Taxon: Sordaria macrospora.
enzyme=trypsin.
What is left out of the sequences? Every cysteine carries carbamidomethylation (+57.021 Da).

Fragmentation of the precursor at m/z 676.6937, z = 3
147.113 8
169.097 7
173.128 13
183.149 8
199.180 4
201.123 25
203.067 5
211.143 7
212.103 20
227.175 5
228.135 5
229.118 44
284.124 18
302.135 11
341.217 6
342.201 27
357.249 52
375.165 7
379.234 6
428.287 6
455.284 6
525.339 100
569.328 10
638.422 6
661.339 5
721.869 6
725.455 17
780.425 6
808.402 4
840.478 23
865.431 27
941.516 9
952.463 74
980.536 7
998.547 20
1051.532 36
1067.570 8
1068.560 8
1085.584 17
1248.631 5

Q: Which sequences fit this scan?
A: VELLNPNYSGTDSIPAPIK, probability 0.99

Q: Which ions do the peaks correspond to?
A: 147.113 -> y(1), 357.249 -> y(3), 428.287 -> y(4), 525.339 -> y(5), 638.422 -> y(6), 725.455 -> y(7), 840.478 -> y(8), 998.547 -> y(10), 1085.584 -> y(11), 1248.631 -> y(12), 229.118 -> b(2), 342.201 -> b(3), 455.284 -> b(4), 569.328 -> b(5), 780.425 -> b(7), 980.536 -> y(10)-H2O, 1067.570 -> y(11)-H2O, 1068.560 -> y(11)-NH3, 721.869 -> y(14)-NH3++, 201.123 -> a(2), 169.097 -> internal PA, 183.149 -> internal IP-CO, 199.180 -> internal LL-CO, 203.067 -> internal DS, 211.143 -> internal IP, 212.103 -> internal NP, 227.175 -> internal LL, 228.135 -> internal LN, 341.217 -> internal LLN, 375.165 -> internal PNY, 379.234 -> internal IPAP

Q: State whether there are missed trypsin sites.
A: No site was missed.

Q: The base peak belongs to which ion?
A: Assignment for m/z 525.339: y(5), i.e. the last 5 residues (PAPIK), charge 1+.